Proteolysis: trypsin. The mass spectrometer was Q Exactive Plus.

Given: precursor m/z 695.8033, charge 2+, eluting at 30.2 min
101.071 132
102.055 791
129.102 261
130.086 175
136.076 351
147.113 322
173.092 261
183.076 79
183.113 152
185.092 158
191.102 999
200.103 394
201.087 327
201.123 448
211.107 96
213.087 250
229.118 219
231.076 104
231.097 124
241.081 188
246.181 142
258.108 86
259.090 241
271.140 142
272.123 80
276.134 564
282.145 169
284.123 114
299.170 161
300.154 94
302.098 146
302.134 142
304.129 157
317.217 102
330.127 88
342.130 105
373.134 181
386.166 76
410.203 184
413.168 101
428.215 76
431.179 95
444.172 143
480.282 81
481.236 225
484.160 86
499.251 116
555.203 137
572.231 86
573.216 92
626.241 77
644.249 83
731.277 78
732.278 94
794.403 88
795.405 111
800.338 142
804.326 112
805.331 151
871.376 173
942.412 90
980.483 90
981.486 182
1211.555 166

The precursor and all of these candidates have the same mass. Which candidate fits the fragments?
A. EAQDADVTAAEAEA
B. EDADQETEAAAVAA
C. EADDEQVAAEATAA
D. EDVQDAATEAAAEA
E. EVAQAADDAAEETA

E
b and y ions that find a matching peak: 2 for A, 0 for B, 1 for C, 0 for D and 8 for E.

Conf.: 99%
Peak labels:
191.102 y2
102.055 a1
201.123 a2
173.092 y2-H2O
481.236 b5-H2O
229.118 b2
410.203 b4-H2O
373.134 int. AADD
871.376 b9
282.145 b3-H2O
299.170 int. VAQ
302.098 int. ADD
800.338 b8
271.140 int. AQA
302.134 y3-H2O
101.071 imm. Q
499.251 b5
211.107 b2-H2O
431.179 y4-H2O
300.154 b3
942.412 b10
330.127 int. AEE
258.108 int. AAD
272.123 int. AAE
386.166 int. QAAD
428.215 b4